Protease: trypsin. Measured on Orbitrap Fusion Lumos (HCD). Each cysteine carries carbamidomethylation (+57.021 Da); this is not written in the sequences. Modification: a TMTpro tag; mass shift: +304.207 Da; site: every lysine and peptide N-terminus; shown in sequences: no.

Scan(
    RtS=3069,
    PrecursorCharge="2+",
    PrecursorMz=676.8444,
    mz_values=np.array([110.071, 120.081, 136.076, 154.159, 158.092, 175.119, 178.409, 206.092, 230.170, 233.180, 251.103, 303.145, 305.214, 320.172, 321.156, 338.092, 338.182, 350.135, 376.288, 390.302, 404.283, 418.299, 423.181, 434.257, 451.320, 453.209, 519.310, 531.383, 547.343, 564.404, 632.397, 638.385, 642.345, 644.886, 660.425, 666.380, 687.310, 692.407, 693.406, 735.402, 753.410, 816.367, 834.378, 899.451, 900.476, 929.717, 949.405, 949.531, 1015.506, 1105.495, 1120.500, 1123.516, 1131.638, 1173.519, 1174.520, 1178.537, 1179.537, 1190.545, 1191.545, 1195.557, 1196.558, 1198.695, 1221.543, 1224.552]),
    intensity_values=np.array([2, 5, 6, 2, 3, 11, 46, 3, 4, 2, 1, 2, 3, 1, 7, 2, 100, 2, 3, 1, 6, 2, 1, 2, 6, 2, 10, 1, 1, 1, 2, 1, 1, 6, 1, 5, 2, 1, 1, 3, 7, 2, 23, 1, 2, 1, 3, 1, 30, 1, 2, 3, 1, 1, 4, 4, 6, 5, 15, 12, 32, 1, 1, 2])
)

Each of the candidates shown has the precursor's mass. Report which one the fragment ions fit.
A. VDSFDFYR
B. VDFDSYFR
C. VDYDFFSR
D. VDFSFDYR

The peptide is VDFSFDYR (D). The b and y ion matches total 8 for A, 7 for B, 5 for C and 12 for D.

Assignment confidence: 99%
Annotated peaks: y1 = 175.119, y2 = 338.182, y3 = 453.209, y5 = 687.310, y6 = 834.378, y7 = 949.405, b1 = 404.283, b2 = 519.310, b3 = 666.380, b4 = 753.410, b5 = 900.476, b6 = 1015.506, y1-NH3 = 158.092, y2-H2O = 320.172, y2-NH3 = 321.156, y6-H2O = 816.367, b4-H2O = 735.402, a1 = 376.288, a3 = 638.385, internal-DFS = 350.135, imm F = 120.081, imm Y = 136.076, cleaved tag = 305.214